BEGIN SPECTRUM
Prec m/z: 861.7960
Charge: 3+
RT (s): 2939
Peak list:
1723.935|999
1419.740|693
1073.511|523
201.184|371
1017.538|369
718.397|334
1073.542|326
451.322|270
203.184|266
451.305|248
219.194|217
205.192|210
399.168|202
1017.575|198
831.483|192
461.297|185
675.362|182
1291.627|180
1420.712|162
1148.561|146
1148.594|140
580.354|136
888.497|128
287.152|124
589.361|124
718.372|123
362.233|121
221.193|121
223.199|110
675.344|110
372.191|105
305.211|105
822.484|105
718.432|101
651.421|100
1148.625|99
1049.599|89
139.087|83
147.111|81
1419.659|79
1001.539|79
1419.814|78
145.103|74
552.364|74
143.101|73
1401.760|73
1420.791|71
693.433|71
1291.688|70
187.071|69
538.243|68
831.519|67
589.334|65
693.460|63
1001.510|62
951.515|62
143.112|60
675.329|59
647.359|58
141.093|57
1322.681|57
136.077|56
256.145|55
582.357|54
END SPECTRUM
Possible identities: {"(+304.21)-GVQEIGEMIGLNSEELEK(+304.21)": "almost certain, 99%"}
Formula: C97[13C]14H187N27[15N]2O38S; Theoretical neutral mass: 2582.3723 Da; Error: -2.4 ppm; Explained intensity: 24%; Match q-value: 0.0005; From protein: Unconventional myosin-Ia (MYO1A, A0ABI7Y613); Protein's organism: Felis catus; Observed mass: 2582.366 Da; Order not shown by the fragments: G10-S13
Matched peaks: 305.211 -> cleaved tag, 362.233 -> b1, 451.322 -> y1, 461.297 -> b2, 580.354 -> y2, 589.361 -> b3, 693.433 -> y3, 718.397 -> b4, 822.484 -> y4, 831.483 -> b5, 888.497 -> b6, 951.515 -> y5, 1017.538 -> b7, 1148.594 -> b8, 1322.681 -> y9

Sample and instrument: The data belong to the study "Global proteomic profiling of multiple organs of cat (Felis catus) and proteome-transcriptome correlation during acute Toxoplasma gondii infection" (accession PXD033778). Species: Felis catus. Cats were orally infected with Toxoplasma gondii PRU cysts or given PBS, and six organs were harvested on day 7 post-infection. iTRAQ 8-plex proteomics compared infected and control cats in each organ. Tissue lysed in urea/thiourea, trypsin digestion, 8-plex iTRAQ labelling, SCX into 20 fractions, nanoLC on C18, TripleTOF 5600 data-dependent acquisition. The sample: time: 7 days post-infection. Digestion enzyme: trypsin. Instrument used: TripleTOF 5600.